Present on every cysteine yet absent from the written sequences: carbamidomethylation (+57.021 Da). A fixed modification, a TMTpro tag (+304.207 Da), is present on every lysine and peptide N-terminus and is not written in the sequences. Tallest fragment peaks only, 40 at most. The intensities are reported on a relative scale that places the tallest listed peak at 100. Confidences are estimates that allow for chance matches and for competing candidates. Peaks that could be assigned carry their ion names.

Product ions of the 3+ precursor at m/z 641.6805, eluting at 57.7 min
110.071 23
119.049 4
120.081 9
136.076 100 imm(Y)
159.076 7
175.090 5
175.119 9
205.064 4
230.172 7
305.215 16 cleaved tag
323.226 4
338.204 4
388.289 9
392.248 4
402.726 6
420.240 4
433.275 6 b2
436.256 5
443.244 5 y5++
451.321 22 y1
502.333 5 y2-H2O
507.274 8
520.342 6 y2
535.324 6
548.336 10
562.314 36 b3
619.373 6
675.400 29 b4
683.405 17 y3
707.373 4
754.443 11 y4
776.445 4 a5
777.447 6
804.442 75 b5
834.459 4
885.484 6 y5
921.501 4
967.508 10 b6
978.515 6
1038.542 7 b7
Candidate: GAEIEYAMAYS[-18.0106]K
Conf.: fairly confident, 90%
Lower-ranked matches: none in contention
Modifications: dehydration on S11; Intensity explained: 69%; Bonds covered: 10 of 11; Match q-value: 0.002; Protein: Myeloid-derived growth factor (MYDGF, Q969H8); Position in protein: 114-125; Neutral mass: 1922.020 Da

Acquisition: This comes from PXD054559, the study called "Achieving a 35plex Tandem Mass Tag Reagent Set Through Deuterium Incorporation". Source organism: Homo sapiens. Proteolytic enzyme: trypsin. For these spectra the fragmentation method was HCD.